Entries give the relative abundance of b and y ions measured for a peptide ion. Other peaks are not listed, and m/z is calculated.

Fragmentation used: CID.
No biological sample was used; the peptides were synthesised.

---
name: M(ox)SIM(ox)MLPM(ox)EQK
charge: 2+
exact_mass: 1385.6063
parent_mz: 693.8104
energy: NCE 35
ms2:
  235.075: 4  # b2
  275.171: 3  # y2
  348.159: 11  # b3
  404.214: 3  # y3
  446.717: 1  # y7++
  495.194: 8  # b4
  520.235: 2  # y8++
  551.249: 3  # y4
  576.777: 28  # y9++
  620.293: 1  # y10++
  626.235: 6  # b5
  648.302: 100  # y5
  739.319: 31  # b6
  761.386: 20  # y6
  836.371: 1  # b7
  892.427: 19  # y7
  983.407: 2  # b8
  1039.462: 36  # y8
  1112.449: 5  # b9
  1152.546: 5  # y9
  1239.578: 2  # y10
  1240.508: 5  # b10

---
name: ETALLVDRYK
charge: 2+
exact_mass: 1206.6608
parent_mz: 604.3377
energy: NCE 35
ms2:
  231.098: 2  # b2
  302.135: 16  # b3
  310.176: 6  # y2
  397.232: 30  # y6++
  415.219: 15  # b4
  453.774: 15  # y7++
  466.277: 78  # y3
  489.293: 29  # y8++
  528.303: 17  # b5
  531.285: 3  # b9++
  539.816: 44  # y9++
  581.304: 62  # y4
  627.371: 7  # b6
  680.373: 100  # y5
  742.398: 25  # b7
  793.457: 88  # y6
  898.499: 11  # b8
  906.541: 26  # y7
  977.578: 14  # y8
  1061.563: 19  # b9
  1078.625: 3  # y9

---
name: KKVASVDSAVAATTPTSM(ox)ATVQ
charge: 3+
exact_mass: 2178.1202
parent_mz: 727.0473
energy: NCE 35
ms2:
  246.145: 2  # y2
  257.197: 1  # b2
  347.193: 1  # y3
  356.266: 1  # b3
  364.719: 1  # b7++
  408.235: 1  # b8++
  418.230: 1  # y4
  427.303: 1  # b4
  443.753: 1  # b9++
  493.287: 7  # b10++
  514.335: 1  # b5
  528.806: 8  # b11++
  564.325: 9  # b12++
  565.265: 2  # y5
  613.403: 1  # b6
  614.848: 9  # b13++
  652.297: 1  # y6
  665.372: 15  # b14++
  753.345: 1  # y7
  764.422: 1  # b16++
  807.938: 1  # b17++
  815.462: 1  # b8
  850.398: 6  # y8
  881.456: 3  # b18++
  886.499: 1  # b9
  916.975: 5  # b19++
  951.445: 5  # y9
  967.499: 22  # b20++
  985.568: 1  # b10
  1017.033: 100  # b21++
  1026.020: 2  # y21++
  1052.493: 4  # y10
  1056.605: 1  # b11
  1123.530: 4  # y11
  1127.642: 1  # b12
  1194.567: 5  # y12
  1228.690: 1  # b13
  1293.635: 1  # y13
  1329.737: 1  # b14
  1364.673: 1  # y14
  1451.705: 1  # y15

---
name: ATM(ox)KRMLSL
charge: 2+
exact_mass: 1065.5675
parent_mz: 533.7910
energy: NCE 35
ms2:
  173.092: 11  # b2
  219.134: 29  # y2
  310.183: 1  # y5++
  320.127: 4  # b3
  332.218: 9  # y3
  368.186: 7  # b6++
  374.231: 4  # y6++
  424.728: 62  # b7++
  447.749: 70  # y7++
  448.222: 70  # b4
  463.258: 5  # y4
  468.244: 100  # b8++
  498.272: 43  # y8++
  604.324: 7  # b5
  619.360: 30  # y5
  735.364: 10  # b6
  747.455: 23  # y6
  848.448: 22  # b7
  894.490: 9  # y7
  935.480: 5  # b8
  995.538: 1  # y8

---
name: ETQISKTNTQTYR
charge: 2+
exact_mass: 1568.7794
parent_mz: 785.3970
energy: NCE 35
ms2:
  231.098: 1  # b2
  338.182: 4  # y2
  344.187: 1  # b6++
  359.156: 8  # b3
  439.230: 8  # y3
  442.217: 1  # y7++
  472.240: 5  # b4
  506.265: 4  # y8++
  549.781: 11  # y9++
  559.272: 3  # b5
  566.286: 1  # b10++
  567.289: 7  # y4
  606.323: 7  # y10++
  668.336: 13  # y5
  670.352: 14  # y11++
  687.367: 2  # b6
  720.876: 35  # y12++
  782.379: 1  # y6
  788.415: 1  # b7
  883.427: 92  # y7
  902.458: 3  # b8
  1003.505: 1  # b9
  1011.522: 39  # y8
  1098.554: 100  # y9
  1131.564: 2  # b10
  1211.638: 21  # y10
  1232.612: 1  # b11
  1339.696: 2  # y11
  1395.675: 2  # b12
  1440.744: 1  # y12

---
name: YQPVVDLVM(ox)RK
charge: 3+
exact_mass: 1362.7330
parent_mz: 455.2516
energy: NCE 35
ms2:
  147.113: 1  # y1
  225.628: 1  # y3++
  275.163: 4  # y4++
  292.129: 14  # b2
  303.214: 1  # y2
  331.705: 1  # y5++
  389.182: 1  # b3
  389.218: 1  # y6++
  438.752: 1  # y7++
  488.250: 1  # b4
  488.286: 1  # y8++
  536.813: 100  # y9++
  549.318: 1  # y4
  587.319: 1  # b5
  600.842: 1  # y10++
  609.321: 1  # b10++
  662.402: 1  # y5
  702.346: 1  # b6
  777.429: 1  # y6
  815.430: 1  # b7
  876.497: 1  # y7

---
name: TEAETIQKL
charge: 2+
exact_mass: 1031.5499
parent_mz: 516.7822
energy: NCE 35
ms2:
  231.098: 44  # b2
  251.173: 1  # y4++
  260.197: 21  # y2
  302.135: 10  # b3
  366.219: 1  # y6++
  388.255: 12  # y3
  401.737: 2  # y7++
  431.177: 11  # b4
  451.235: 31  # b8++
  466.258: 2  # y8++
  501.340: 10  # y4
  532.225: 4  # b5
  602.387: 21  # y5
  645.309: 14  # b6
  731.430: 18  # y6
  773.368: 31  # b7
  802.467: 100  # y7
  901.463: 11  # b8
  931.509: 1  # y8

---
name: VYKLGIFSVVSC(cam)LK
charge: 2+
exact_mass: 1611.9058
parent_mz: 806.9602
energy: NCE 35
ms2:
  260.197: 2  # y2
  263.139: 2  # b2
  391.234: 8  # b3
  411.250: 1  # b7++
  420.228: 6  # y3
  470.252: 1  # y8++
  504.300: 44  # b9++
  504.318: 44  # b4
  507.260: 25  # y4
  555.305: 1  # y10++
  561.340: 10  # b5
  597.350: 1  # b11++
  606.328: 19  # y5
  611.847: 1  # y11++
  674.424: 39  # b6
  675.894: 63  # y12++
  705.396: 9  # y6
  757.426: 15  # y13++
  792.428: 35  # y7
  821.492: 12  # b7
  908.524: 6  # b8
  939.497: 80  # y8
  1007.592: 8  # b9
  1052.581: 19  # y9
  1106.661: 15  # b10
  1109.602: 100  # y10
  1193.693: 6  # b11
  1222.686: 62  # y11
  1350.781: 6  # y12
  1353.724: 2  # b12
  1466.808: 5  # b13
  1513.845: 1  # y13

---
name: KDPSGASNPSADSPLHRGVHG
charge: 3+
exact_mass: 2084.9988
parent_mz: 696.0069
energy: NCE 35
ms2:
  213.098: 1  # y2
  243.121: 1  # b5++
  244.129: 3  # b2
  263.148: 1  # y5++
  312.167: 1  # y3
  322.156: 1  # b7++
  331.678: 1  # y6++
  341.182: 1  # b3
  369.188: 1  # y4
  388.220: 1  # y7++
  428.214: 1  # b4
  436.746: 2  # y8++
  471.220: 1  # b10++
  480.262: 20  # y9++
  485.235: 1  # b5
  506.738: 1  # b11++
  525.289: 2  # y5
  537.776: 1  # y10++
  556.273: 1  # b6
  564.252: 1  # b12++
  573.294: 1  # y11++
  616.810: 1  # y12++
  643.305: 1  # b7
  656.294: 1  # b14++
  662.348: 5  # y6
  665.337: 6  # y13++
  722.358: 2  # y14++
  757.348: 3  # b8
  765.874: 3  # y15++
  775.432: 1  # y7
  781.366: 1  # b16++
  801.393: 4  # y16++
  829.903: 11  # y17++
  854.400: 1  # b9
  859.416: 1  # b17++
  872.485: 5  # y8
  873.419: 13  # y18++
  887.927: 1  # b18++
  921.946: 100  # y19++
  937.461: 6  # b19++
  941.432: 1  # b10
  959.517: 6  # y9
  979.459: 23  # y20++
  1005.991: 1  # b20++
  1012.469: 1  # b11
  1074.544: 2  # y10
  1127.496: 7  # b12
  1145.581: 1  # y11
  1214.528: 1  # b13
  1232.613: 1  # y12
  1311.581: 1  # b14
  1329.666: 1  # y13
  1424.665: 1  # b15
  1443.709: 1  # y14
  1530.741: 1  # y15
  1561.724: 1  # b16
  1601.778: 1  # y16
  1658.799: 1  # y17

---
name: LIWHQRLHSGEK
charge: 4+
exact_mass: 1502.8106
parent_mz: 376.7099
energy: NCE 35
ms2:
  147.113: 1  # y1
  167.092: 1  # y3++
  186.427: 1  # y5+++
  210.608: 1  # y4++
  224.122: 1  # y6+++
  227.175: 5  # b2
  275.660: 1  # b4++
  276.155: 1  # y2
  276.156: 1  # y7+++
  279.138: 1  # y5++
  318.842: 1  # y8+++
  333.177: 1  # y3
  335.680: 1  # y6++
  339.690: 1  # b5++
  362.210: 2  # b8+++
  364.528: 4  # y9+++
  391.221: 1  # b9+++
  410.228: 1  # b10+++
  413.255: 1  # b3
  413.730: 1  # y7++
  417.740: 1  # b6++
  420.209: 1  # y4
  426.555: 100  # y10+++
  453.242: 2  # b11+++
  464.249: 23  # y11+++
  474.282: 1  # b7++
  477.759: 4  # y8++
  542.812: 1  # b8++
  546.289: 4  # y9++
  550.314: 1  # b4
  557.268: 1  # y5
  586.328: 1  # b9++
  614.839: 1  # b10++
  639.329: 1  # y10++
  670.352: 1  # y6
  678.372: 1  # b5
  679.360: 1  # b11++
  826.453: 1  # y7
  834.473: 1  # b6
  947.557: 1  # b7

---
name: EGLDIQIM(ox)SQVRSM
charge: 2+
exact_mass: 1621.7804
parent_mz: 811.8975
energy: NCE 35
ms2:
  237.090: 2  # y2
  300.155: 5  # b3
  393.191: 48  # y3
  415.182: 10  # b4
  484.239: 6  # y8++
  492.260: 34  # y4
  528.266: 18  # b5
  548.268: 7  # y9++
  604.810: 7  # y10++
  620.318: 16  # y5
  656.325: 13  # b6
  662.323: 100  # y11++
  693.856: 97  # b12++
  707.350: 57  # y6
  718.865: 7  # y12++
  737.372: 41  # b13++
  747.376: 30  # y13++
  769.409: 22  # b7
  854.386: 73  # y7
  916.444: 17  # b8
  967.470: 63  # y8
  1003.477: 4  # b9
  1095.529: 82  # y9
  1131.535: 10  # b10
  1208.613: 18  # y10
  1230.604: 27  # b11
  1323.640: 10  # y11
  1386.705: 1  # b12
  1473.737: 1  # b13
  1493.745: 1  # y13